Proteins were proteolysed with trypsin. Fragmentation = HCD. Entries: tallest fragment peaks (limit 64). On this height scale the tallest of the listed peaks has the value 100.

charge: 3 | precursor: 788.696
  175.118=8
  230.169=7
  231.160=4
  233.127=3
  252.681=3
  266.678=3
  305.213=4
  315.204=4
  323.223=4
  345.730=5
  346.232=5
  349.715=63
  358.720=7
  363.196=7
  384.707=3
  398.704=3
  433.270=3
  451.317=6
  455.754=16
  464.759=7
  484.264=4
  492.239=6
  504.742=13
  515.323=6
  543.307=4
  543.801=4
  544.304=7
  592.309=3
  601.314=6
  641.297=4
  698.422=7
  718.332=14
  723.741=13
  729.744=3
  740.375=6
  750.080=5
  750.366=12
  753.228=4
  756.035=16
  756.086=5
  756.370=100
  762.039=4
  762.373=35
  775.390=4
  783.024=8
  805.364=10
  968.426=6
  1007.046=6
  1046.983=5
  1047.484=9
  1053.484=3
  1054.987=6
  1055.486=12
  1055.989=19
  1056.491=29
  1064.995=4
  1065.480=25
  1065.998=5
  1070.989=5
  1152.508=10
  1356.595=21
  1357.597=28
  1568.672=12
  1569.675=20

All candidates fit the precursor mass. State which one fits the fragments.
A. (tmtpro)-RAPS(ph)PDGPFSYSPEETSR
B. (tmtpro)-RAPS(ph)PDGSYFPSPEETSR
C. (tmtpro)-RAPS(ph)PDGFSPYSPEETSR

Option: C; peptide: (tmtpro)-RAPS(ph)PDGFSPYSPEETSR.

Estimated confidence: firm, 99%
Fragment matches: y1 = 175.118; y3 = 363.196; y4 = 492.239; y6 = 718.332; y7 = 805.364; y8 = 968.426; y9 = 1065.480; y10 = 1152.508; y12 = 1356.595; y14 = 1568.672; b1^2 = 231.160; b2^2 = 266.678; b3^2 = 315.204; b4^2 = 398.704; b6^2 = 504.742; b2-17 = 515.323; b4-98 = 698.422; b4-98^2 = 349.715; b6-98^2 = 455.754; b7-18 = 1047.484; b7-98^2 = 484.264; b9-98^2 = 601.314; b9-18^2 = 641.297; prec-98^3 = 756.035; prec-17^3 = 783.024; cleaved tag = 305.213; y12 iso1 = 1357.597; y14 iso1 = 1569.675